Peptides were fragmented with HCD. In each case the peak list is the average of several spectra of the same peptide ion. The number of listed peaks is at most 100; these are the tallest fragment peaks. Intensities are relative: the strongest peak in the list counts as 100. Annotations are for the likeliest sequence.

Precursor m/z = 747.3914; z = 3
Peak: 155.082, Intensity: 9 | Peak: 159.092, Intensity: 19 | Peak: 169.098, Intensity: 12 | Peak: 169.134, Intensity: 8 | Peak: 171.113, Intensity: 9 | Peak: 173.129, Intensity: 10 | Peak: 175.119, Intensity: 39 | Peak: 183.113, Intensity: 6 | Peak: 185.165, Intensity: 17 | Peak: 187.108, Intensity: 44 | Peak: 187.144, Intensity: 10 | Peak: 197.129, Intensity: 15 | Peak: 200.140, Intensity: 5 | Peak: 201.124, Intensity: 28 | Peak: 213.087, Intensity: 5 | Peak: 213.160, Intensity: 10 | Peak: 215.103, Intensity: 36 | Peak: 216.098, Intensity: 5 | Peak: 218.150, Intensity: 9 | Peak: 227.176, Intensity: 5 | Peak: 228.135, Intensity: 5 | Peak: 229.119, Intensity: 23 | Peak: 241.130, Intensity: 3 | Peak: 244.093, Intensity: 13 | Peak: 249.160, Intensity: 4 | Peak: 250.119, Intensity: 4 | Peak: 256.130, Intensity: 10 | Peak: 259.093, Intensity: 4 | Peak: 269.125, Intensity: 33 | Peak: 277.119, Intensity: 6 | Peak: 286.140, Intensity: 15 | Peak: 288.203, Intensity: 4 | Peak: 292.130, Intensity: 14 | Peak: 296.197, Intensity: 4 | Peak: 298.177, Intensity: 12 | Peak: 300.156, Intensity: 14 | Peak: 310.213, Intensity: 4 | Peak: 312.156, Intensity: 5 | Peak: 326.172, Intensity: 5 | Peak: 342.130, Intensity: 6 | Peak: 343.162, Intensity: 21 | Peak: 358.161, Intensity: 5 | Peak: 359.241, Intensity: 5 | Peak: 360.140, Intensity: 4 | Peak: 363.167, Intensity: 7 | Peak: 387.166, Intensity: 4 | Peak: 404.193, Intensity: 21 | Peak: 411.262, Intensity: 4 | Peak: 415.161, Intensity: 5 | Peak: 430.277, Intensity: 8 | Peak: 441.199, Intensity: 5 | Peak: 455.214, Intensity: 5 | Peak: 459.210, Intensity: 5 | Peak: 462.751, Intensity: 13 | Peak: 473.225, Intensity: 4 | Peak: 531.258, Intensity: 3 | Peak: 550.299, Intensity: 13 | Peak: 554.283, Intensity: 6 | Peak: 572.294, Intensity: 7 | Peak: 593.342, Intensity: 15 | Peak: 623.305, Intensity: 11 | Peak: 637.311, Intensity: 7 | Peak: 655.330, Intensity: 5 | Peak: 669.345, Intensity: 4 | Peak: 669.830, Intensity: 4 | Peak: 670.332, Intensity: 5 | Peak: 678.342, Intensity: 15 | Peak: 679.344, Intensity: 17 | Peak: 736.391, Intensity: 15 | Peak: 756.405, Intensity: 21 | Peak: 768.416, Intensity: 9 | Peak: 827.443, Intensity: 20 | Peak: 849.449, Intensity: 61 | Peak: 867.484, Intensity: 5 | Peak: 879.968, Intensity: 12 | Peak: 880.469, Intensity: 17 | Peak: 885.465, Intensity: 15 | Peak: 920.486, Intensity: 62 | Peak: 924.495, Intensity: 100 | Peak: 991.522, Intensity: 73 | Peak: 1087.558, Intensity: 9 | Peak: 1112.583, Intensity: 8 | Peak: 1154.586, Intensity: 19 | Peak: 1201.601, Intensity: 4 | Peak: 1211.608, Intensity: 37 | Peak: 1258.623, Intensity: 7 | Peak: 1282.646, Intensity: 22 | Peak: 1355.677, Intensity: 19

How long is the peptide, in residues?
Its length is 20 residues.

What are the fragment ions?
{"175.12": "y1", "288.20": "y2", "359.24": "y3", "430.28": "y4", "593.34": "y5", "756.41": "y6", "827.44": "y7", "924.50": "y8", "462.75": "y8^2", "1087.56": "y9", "1201.60": "y10", "1258.62": "y11", "1355.68": "y12", "678.34": "y12^2", "229.12": "b2", "358.16": "b3", "459.21": "b4", "572.29": "b5", "669.83": "y12-NH3^2", "441.20": "b4-H2O", "554.28": "b5-H2O", "768.42": "b7-H2O", "867.48": "b8-H2O", "201.12": "a2", "269.13": "PGN internal", "298.18": "TVP internal", "342.13": "EET-H2O internal", "360.14": "EET internal", "411.26": "LTVP internal", "473.23": "EETL internal", "670.33": "y12-NH3^2 isotope"}

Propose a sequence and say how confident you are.
VEETLLTVPGNYPAYYAAIR
Probability correct: 0.99

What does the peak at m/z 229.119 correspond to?
For m/z 229.119, the assignment is b2: the first 2 residues (VE), charge 1+.

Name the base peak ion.
The ion y8 gives the peak at m/z 924.495; it corresponds to the last 8 residues (PAYYAAIR), charge 1+.

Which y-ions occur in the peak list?
y1, y2, y3, y4, y5, y6, y7, y8, y9, y10, y11 and y12.